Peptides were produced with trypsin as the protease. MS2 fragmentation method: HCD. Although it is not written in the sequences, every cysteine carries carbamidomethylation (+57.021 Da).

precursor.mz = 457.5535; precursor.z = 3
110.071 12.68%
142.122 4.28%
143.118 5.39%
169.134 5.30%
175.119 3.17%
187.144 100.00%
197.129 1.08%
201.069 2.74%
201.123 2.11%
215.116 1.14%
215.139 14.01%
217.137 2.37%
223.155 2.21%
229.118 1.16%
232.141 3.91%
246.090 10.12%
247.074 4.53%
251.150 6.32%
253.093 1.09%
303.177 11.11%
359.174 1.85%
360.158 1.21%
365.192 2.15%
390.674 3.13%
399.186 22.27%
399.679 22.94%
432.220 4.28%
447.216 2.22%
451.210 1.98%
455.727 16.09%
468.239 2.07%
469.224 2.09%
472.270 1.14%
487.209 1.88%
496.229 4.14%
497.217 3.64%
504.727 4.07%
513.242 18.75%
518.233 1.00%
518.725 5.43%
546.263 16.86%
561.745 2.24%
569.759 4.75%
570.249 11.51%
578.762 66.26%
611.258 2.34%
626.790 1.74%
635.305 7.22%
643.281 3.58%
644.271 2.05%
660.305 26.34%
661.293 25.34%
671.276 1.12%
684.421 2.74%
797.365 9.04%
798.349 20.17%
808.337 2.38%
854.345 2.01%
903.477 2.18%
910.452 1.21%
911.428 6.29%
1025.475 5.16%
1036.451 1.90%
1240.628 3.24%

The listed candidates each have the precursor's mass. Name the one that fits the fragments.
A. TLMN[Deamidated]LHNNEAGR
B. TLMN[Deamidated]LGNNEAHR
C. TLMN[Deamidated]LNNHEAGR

A
Matched fragment ions of the b and y series: 15 for A, 10 for B and 13 for C.

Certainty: highly likely
Other possibilities: TLMNLHN[Deamidated]NEAGR, less likely
Ion assignments (first sequence): 110.071 H immonium; 175.119 y1; 187.144 a2; 197.129 b2-18; 201.123 internal-N[Deamidated]L-28; 215.116 y2-17; 215.139 b2; 223.155 internal-LH-28; 229.118 internal-N[Deamidated]L; 232.141 y2; 247.074 internal-MN[Deamidated]; 251.150 internal-LH; 303.177 y3; 360.158 internal-LMN[Deamidated]; 365.192 internal-LHN; 390.674 y7-17(2+); 399.186 y7(2+); 432.220 y4; 447.216 y8-17(2+); 455.727 y8(2+); 497.217 internal-MN[Deamidated]LH; 504.727 y9-17(2+); 513.242 y9(2+); 546.263 y5; 561.745 b10-17(2+); 569.759 y10-18(2+); 570.249 y10-17(2+); 578.762 y10(2+); 626.790 y11-17(2+); 635.305 y11(2+); 643.281 y6-17; 660.305 y6; 797.365 y7; 910.452 y8; 1025.475 y9